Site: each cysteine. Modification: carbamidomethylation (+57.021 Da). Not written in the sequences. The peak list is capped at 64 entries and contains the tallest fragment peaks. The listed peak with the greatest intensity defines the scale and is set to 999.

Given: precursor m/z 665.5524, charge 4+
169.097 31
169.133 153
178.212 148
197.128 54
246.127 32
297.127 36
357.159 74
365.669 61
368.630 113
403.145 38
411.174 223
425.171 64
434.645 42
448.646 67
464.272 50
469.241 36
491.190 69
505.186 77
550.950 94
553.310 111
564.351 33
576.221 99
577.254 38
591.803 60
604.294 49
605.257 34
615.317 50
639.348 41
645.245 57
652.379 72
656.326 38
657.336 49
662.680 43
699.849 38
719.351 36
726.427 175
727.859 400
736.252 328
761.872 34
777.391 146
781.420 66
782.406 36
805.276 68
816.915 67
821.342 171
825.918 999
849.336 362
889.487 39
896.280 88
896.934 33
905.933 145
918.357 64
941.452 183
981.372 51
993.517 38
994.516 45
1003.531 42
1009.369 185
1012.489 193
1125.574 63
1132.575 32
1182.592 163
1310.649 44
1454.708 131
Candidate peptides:
- GSRCDCICPVGSQGLACEVSYRK - 99%
Modified residues: only the fixed ones
Molecular formula: C106H175N35O37S4
Calculated mass: 2658.1771 Da
Precursor error: +1.3 ppm
Explained intensity: 72%
Backbone bonds with an ion: 14 of 22
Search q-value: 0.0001
Observed mass: 2658.180 Da
Order not shown by the fragments: G1-D5, G11-S12, S20-K23
Annotated peaks: internal-PV-28 at 169.133; internal-PV at 197.128; internal-CPV at 357.159; b6^2+ at 368.630; b7^2+ at 425.171; internal-PVGSQ at 469.241; b8^2+ at 505.186; y15^3+ at 550.950; y4 at 553.310; b5 at 576.221; y10^2+ at 591.803; y16^3+ at 604.294; y5 at 652.379; y13-17^2+ at 719.351; y13^2+ at 727.859; b6 at 736.252; y14^2+ at 777.391; y6 at 781.420; y15-18^2+ at 816.915; a7 at 821.342; y15^2+ at 825.918; b7 at 849.336; y16-18^2+ at 896.934; y16^2+ at 905.933; y7 at 941.452; a8 at 981.372; b8 at 1009.369; y8 at 1012.489; y9 at 1125.574; y10 at 1182.592; y11 at 1310.649; y13 at 1454.708
Likely also present: TPENYPNGGLIR, charge 2, m/z 665.84; its peaks: b5 at 605.257; y7 at 726.427; y8 at 889.487; y9 at 1003.531; y10 at 1132.575

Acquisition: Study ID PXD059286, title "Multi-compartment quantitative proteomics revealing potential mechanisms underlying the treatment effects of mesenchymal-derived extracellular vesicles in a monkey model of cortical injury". The sample was taken from Macaca mulatta. Sample conditions: material: depleted plasma; health: cortical injury of primary motor cortex; time: 14 days after injury (before second infusion). The sample was digested using trypsin. Instrument: Orbitrap Fusion Lumos, HCD.